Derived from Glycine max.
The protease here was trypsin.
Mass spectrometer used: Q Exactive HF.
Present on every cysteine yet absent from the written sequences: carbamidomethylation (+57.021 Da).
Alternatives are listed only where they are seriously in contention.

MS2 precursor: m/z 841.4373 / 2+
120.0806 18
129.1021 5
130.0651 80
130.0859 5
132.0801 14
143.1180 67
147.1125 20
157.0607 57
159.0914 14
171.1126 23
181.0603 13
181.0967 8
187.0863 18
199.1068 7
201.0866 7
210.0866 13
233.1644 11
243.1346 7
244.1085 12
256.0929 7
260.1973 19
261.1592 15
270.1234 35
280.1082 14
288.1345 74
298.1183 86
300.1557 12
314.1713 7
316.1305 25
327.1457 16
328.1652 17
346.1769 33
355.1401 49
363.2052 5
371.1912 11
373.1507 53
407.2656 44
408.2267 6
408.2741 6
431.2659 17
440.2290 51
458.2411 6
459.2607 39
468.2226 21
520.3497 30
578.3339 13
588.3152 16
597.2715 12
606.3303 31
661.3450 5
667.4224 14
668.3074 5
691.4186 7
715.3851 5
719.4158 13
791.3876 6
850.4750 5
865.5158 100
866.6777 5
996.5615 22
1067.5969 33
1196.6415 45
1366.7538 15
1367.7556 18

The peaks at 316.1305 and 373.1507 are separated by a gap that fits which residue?
A gap of 57.0202 fits glycine (G), residue mass 57.0215.

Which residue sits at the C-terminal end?
Lysine, K.

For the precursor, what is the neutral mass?
M = (m/z − 1.00728) × 2 = 1680.860 Da.

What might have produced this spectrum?
EWGIEAMPTFLFLK
Conf.: 99%

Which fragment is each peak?
y1 147.1125, y2 260.1973, y3 407.2656, y4 520.3497, y5 667.4224, y7 865.5158, y8 996.5615, y9 1067.5969, y10 1196.6415, y12 1366.7538, b2 316.1305, b3 373.1507, y1-H2O 129.1021, y1-NH3 130.0859, b2-H2O 298.1183, b3-H2O 355.1401, b4-H2O 468.2226, b5-H2O 597.2715, b6-H2O 668.3074, a2 288.1345, internal-GI-CO 143.1180, internal-GI 171.1126, internal-PT-H2O 181.0967, internal-PT 199.1068, internal-EA 201.0866, internal-FL-CO 233.1644, internal-IE 243.1346, internal-WG 244.1085, internal-FL 261.1592, internal-GIE 300.1557, internal-IEA 314.1713, internal-PTF-H2O 328.1652, internal-PTF 346.1769, internal-GIEA 371.1912, internal-FLF 408.2267, internal-PTFL 459.2607, internal-PTFLF 606.3303, internal-PTFLFL 719.4158, immonium F 120.0806, immonium W 159.0914, y12 M+1 1367.7556